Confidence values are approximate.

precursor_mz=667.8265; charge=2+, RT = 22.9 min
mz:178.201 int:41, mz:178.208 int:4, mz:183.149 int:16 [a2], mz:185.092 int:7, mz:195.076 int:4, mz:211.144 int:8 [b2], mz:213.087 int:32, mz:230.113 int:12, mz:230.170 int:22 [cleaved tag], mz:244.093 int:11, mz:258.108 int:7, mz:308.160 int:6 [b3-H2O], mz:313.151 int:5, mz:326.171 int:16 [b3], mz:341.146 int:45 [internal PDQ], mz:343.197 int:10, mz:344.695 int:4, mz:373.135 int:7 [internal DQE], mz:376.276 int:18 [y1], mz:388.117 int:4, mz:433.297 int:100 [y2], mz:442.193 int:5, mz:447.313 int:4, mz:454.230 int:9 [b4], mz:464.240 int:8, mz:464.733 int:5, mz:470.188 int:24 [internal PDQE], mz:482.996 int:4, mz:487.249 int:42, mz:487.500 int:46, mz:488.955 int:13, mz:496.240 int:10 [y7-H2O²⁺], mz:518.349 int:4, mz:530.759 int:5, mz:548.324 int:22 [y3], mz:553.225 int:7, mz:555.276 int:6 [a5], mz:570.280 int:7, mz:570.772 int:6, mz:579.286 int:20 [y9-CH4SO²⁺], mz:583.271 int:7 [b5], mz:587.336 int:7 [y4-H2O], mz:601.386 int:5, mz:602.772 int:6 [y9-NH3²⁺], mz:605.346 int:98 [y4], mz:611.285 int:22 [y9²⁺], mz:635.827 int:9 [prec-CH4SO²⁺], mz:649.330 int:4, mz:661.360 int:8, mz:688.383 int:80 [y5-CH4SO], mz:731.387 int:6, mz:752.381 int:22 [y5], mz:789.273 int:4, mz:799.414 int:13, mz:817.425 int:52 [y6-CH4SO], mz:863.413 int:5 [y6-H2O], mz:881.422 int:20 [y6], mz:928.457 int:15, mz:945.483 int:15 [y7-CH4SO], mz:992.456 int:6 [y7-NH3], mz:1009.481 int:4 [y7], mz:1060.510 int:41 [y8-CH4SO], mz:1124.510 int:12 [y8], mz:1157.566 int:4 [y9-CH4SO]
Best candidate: LPDQEM[Oxidation]GDGK[TMT6plex]
Confidence: 0.99
Mods: oxidation on M6 and a TMT 6/10/11-plex tag on K10 | Elemental formula: C52[13C]4H92N13[15N]O21S | Calculated monoisotopic mass: 1333.6387 Da | Precursor mass error: -0.2 ppm | Intensity explained: 68% | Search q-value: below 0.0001 | Precursor neutral mass: 1333.638 Da | Order not fixed by the main ion series: none

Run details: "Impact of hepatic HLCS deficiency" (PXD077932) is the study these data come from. The sample was obtained from Mus musculus. Conditions of this sample: run type: fraction series; material: liver; genotype: Hlcs floxed; time: 24 h fasted; tmt mix: eGFP-injected control and iCre-injected Hlcs liver knockout; fraction: 21. Digestion was done with trypsin. Instrument: Orbitrap Fusion Lumos; fragmentation: HCD.